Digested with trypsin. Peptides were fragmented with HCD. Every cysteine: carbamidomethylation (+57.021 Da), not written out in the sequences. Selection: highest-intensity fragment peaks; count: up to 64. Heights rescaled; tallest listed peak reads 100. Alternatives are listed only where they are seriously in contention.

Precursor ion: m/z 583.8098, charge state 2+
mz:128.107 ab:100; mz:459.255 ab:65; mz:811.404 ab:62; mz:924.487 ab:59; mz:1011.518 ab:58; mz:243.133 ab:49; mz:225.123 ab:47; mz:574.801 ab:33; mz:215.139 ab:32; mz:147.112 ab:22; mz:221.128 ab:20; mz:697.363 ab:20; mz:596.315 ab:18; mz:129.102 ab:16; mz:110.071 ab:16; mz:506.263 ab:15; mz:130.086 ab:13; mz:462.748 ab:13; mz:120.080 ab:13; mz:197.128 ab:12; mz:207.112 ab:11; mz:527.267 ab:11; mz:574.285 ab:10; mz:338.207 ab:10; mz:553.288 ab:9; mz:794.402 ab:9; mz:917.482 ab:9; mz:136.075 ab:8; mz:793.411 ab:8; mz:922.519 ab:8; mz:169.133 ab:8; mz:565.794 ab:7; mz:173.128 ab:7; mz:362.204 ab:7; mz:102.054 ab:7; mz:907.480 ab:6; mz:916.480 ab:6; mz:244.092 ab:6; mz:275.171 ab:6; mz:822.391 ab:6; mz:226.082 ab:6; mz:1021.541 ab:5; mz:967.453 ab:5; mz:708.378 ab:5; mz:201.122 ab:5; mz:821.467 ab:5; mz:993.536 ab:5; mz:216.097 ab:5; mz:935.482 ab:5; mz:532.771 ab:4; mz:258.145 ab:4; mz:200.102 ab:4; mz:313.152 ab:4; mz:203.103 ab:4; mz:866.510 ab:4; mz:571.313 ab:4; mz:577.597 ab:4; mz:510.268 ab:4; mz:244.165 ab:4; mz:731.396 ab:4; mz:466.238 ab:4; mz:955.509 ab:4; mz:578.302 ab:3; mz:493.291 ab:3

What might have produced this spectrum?
1) (+42.01)-LSINTHPSQK: very high, 99%

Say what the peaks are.
110.071 -> immonium H, 128.107 -> a1, 129.102 -> y1-H2O, 130.086 -> y1-NH3, 147.112 -> y1, 173.128 -> SI-CO internal, 201.122 -> SI internal, 215.139 -> a2, 216.097 -> NT internal, 225.123 -> b2-H2O, 243.133 -> b2, 258.145 -> y2-NH3, 275.171 -> y2, 313.152 -> PSQ internal, 338.207 -> b3-H2O, 362.204 -> y3, 459.255 -> y4, 462.748 -> y8^2+, 466.238 -> INTH internal, 506.263 -> y9^2+, 571.313 -> b5, 574.801 -> prec-H2O^2+, 578.302 -> y5-H2O, 596.315 -> y5, 697.363 -> y6, 811.404 -> y7, 924.487 -> y8, 1011.518 -> y9

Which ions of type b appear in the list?
b2 and b5.

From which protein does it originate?
Complement C3 (C3, P01024), residues 409 to 418.

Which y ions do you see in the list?
y1, y2, y3, y4, y5, y6, y7, y8 and y9.

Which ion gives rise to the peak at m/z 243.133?
mz=243.133; ion=b2; description=the first 2 residues (LS), charge 1+